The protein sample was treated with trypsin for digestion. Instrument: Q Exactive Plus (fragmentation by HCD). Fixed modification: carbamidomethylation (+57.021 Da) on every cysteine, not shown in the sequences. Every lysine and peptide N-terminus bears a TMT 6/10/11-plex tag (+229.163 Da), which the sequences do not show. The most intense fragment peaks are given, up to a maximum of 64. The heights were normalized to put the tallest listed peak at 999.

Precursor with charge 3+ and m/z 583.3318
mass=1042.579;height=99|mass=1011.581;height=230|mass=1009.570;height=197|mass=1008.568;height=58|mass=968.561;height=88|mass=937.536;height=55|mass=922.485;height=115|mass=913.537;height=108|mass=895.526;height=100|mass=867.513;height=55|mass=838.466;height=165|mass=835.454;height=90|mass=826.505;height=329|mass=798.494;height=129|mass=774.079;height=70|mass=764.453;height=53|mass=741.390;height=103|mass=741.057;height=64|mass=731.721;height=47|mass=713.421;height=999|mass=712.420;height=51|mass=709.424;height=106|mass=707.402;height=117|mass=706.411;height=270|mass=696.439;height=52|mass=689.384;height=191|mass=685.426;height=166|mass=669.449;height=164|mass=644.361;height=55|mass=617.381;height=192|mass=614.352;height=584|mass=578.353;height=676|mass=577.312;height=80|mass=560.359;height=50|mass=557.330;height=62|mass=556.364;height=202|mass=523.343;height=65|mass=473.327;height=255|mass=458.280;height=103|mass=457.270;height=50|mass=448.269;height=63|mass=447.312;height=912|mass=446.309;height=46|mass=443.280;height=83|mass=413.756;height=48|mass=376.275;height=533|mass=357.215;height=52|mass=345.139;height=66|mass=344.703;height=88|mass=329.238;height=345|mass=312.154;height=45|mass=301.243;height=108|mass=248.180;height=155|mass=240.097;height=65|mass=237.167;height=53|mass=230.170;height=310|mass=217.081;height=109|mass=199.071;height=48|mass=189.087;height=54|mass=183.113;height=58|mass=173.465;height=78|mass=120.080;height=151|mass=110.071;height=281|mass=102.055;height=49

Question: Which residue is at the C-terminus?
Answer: Lysine (K)

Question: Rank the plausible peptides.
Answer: VPMGVLSEQMAK (0.99)

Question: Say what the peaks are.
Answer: 376.275 is y_1 +K; 447.312 is y_2 +A; 578.353 is y_3 +M; 706.411 is y_4 +Q; 835.454 is y_5 +E; 922.485 is y_6 +S; 329.238 is b_1 +V; 557.330 is b_3 +PM; 614.352 is b_4 +G; 713.421 is b_5 +V; 826.505 is b_6 +L; 913.537 is b_7 +S; 1042.579 is b_8 +E; 689.384 is y_4-NH3; 895.526 is b_7-H2O; 301.243 is a_1; 685.426 is a_5; 189.087 is int(SE-CO); 199.071 is int(SE-H2O); 217.081 is int(SE); 345.139 is int(SEQ); 357.215 is int(GVLS); 102.055 is Imm-E; 230.170 is intact tag
Likely interfering peptide: NVLIESTFGSPK, 3+, precursor 584.01. Ions: 443.280 is b_2; 473.327 is y_2; 556.364 is b_3; 560.359 is y_3; 617.381 is y_4; 669.449 is b_4; 764.453 is y_5; 798.494 is b_5